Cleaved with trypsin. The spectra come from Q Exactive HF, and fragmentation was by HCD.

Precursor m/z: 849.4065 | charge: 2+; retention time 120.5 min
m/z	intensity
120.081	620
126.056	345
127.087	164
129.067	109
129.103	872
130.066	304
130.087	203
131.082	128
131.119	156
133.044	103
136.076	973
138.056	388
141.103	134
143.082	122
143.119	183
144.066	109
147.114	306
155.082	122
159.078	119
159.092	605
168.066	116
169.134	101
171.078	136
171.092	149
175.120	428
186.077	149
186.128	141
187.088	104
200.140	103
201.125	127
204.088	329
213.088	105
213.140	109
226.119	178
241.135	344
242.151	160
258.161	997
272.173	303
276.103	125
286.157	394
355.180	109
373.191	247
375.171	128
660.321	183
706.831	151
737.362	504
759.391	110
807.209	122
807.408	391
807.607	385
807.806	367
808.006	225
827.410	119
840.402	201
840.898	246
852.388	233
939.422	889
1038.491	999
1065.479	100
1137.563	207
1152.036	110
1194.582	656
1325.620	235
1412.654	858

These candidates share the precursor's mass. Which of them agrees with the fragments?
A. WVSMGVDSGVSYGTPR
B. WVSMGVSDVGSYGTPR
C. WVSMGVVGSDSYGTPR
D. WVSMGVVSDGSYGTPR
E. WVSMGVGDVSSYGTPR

Answer: D, WVSMGVVSDGSYGTPR. A count of matched b and y ions gives 11 for A, 12 for B, 13 for C, 15 for D and 11 for E.

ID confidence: almost certain
Annotation: 1038.491 y10; 258.161 a2; 136.076 immonium Y; 939.422 y9; 1412.654 y14; 1194.582 y12; 159.092 immonium W; 737.362 y7; 175.120 y1; 286.157 b2; 272.173 y2; 373.191 b3; 840.898 precursor-NH3++; 1325.620 y13; 852.388 y8; 1137.563 y11; 840.402 precursor-H2O++; 660.321 b6; 706.831 y14++; 131.082 internal GT-CO; 375.171 internal VSMG; 276.103 internal SMG; 159.078 internal GT; 759.391 b7; 355.180 b3-H2O